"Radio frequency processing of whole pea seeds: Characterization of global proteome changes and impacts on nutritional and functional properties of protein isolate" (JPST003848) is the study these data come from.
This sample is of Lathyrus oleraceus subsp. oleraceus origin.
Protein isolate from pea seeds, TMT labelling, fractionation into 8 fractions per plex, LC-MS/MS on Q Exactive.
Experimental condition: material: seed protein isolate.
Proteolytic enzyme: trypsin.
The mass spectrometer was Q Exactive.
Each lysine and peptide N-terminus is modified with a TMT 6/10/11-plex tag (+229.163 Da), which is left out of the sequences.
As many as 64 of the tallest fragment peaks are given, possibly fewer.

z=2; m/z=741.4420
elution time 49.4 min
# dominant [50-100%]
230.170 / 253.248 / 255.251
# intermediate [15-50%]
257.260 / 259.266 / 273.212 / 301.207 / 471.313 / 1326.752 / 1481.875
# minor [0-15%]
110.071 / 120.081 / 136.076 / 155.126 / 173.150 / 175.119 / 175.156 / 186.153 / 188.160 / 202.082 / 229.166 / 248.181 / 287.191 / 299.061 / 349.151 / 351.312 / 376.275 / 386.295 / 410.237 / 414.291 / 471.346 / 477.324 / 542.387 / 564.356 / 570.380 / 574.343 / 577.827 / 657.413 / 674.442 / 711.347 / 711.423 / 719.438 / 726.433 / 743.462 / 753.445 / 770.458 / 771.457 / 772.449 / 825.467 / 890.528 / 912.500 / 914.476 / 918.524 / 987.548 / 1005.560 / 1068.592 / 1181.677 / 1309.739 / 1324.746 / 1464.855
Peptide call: AIGVSNFSTK
Match probability: 99%
Alternative assignments: nothing close
Chemical formula: C61[13C]8H114N14[15N]2O19 | Monoisotopic mass: 1480.8655 Da | Precursor error: +2.6 ppm | Measured neutral mass: 1480.869 Da
Marked peaks: 376.275 = y1 +K | 477.324 = y2 +T | 564.356 = y3 +S | 711.423 = y4 +F | 825.467 = y5 +N | 912.500 = y6 +S | 1068.592 = y8 +GV | 1181.677 = y9 +I | 301.207 = b1 +A | 414.291 = b2 +I | 471.313 = b3 +G | 570.380 = b4 +V | 657.413 = b5 +S | 771.457 = b6 +N | 918.524 = b7 +F | 1005.560 = b8 +S | 753.445 = b6-H2O | 987.548 = b8-H2O | 273.212 = a1 | 386.295 = a2 | 542.387 = a4 | 743.462 = a6 | 890.528 = a7 | 1481.875 = prec | 349.151 = SNF internal | 120.081 = Imm-F | 230.170 = whole tag